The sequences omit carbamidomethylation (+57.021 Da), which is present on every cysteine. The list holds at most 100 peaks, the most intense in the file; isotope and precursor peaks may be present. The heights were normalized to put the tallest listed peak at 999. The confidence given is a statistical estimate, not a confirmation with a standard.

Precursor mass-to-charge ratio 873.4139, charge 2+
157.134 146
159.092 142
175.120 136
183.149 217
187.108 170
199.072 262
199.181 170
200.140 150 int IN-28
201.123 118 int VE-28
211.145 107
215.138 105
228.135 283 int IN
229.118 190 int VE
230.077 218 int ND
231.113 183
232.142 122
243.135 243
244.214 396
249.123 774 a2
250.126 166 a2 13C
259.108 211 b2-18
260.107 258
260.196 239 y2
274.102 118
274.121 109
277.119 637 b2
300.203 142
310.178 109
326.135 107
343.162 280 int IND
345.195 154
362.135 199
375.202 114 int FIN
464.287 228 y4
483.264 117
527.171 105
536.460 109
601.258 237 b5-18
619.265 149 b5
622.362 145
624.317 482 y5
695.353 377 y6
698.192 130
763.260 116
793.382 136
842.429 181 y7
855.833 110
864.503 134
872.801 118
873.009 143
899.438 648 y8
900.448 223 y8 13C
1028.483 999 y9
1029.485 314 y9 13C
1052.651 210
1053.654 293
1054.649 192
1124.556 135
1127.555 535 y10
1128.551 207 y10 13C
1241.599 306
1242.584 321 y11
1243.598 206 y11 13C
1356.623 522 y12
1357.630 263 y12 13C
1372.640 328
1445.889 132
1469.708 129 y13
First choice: EFINDVEGFACGFLK (very high)
Modifications: only the fixed ones
Calculated mass: 1744.8131 Da
Intensity explained: 59%
Cleavages seen: 11 of 14
Protein: Long-chain-fatty-acid--CoA ligase, putative (EHI_185240, C4M3Z2)
Protein's organism: Entamoeba histolytica
Order not shown by the fragments: E1-F2, G12-F13, L14-K15

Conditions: The sample was sourced from Entamoeba histolytica HM-1:IMSS. Recorded for this sample: strain: HM-1:IMSS; material: trophozoites; genotype: HA-EhRacM overexpression; treatment: DSP crosslinking; medium: BIS medium; extract: anti-HA co-immunoprecipitation eluate. The peptides come from proteins digested with trypsin. Source instrument: Orbitrap Fusion Lumos.